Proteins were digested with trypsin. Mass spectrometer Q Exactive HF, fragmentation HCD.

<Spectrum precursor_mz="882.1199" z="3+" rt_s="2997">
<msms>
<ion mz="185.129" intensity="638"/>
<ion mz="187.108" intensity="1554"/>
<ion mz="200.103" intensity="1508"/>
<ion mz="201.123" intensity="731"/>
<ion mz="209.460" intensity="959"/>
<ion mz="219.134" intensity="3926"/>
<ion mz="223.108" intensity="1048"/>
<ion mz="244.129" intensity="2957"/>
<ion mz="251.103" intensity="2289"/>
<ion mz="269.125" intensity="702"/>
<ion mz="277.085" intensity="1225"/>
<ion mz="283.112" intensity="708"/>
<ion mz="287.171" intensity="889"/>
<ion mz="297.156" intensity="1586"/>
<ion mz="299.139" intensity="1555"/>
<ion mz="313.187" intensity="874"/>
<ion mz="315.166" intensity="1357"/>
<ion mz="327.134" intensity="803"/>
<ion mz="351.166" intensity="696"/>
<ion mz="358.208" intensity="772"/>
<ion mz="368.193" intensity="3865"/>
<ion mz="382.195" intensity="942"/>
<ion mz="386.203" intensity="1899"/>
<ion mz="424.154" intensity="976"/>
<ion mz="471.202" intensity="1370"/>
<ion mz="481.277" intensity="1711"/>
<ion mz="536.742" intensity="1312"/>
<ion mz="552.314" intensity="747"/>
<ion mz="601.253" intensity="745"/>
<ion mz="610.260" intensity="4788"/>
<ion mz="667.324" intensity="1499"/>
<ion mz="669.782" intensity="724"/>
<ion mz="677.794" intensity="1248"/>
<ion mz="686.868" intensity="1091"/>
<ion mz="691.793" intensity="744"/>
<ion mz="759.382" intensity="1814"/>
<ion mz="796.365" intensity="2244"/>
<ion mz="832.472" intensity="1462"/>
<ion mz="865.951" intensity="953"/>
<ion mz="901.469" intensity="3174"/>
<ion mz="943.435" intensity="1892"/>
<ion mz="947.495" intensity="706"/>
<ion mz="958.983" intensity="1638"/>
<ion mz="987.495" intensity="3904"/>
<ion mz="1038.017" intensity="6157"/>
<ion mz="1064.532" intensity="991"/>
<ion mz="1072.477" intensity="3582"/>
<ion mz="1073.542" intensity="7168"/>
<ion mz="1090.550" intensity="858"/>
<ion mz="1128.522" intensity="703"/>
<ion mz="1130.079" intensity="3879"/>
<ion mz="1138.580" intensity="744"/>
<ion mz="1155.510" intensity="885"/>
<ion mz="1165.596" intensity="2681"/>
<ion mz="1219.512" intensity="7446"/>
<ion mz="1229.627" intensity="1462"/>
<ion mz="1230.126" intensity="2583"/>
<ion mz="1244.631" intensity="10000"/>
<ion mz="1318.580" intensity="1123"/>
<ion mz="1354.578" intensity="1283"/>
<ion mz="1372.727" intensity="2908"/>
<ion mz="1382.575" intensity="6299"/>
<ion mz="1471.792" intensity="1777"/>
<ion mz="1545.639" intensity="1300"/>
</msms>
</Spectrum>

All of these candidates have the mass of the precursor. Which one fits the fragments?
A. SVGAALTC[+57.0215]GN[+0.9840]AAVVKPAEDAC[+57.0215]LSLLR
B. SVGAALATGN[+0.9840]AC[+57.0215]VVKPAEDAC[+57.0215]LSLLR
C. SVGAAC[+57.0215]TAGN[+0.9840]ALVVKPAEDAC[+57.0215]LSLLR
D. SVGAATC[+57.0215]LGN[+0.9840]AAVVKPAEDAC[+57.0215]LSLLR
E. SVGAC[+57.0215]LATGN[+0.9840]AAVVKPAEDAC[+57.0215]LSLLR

B, that is, SVGAALATGN[+0.9840]AC[+57.0215]VVKPAEDAC[+57.0215]LSLLR. Ion types: b and y; matched: 14 for A, 19 for B, 13 for C, 13 for D and 11 for E.

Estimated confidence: 99%
Peak assignments: {"y7+": 832.472, "y8+": 947.495, "y11+": 1244.631, "y12+": 1372.727, "y12++": 686.868, "y13+": 1471.792, "y15++": 865.951, "y16++": 901.469, "y17++": 958.983, "y18++": 987.495, "y19++": 1038.017, "y20++": 1073.542, "y21++": 1130.079, "y22++": 1165.596, "y24++": 1229.627, "b2+": 187.108, "b3+": 244.129, "b4+": 315.166, "b5+": 386.203, "y20-H2O++": 1064.532, "b4-H2O+": 297.156, "b5-H2O+": 368.193, "b6-H2O+": 481.277, "b7-H2O+": 552.314, "a4+": 287.171, "a5+": 358.208, "int AL": 185.129, "int GAA": 200.103, "int LS": 201.123, "int GAAL": 313.187, "y24++ iso1": 1230.126}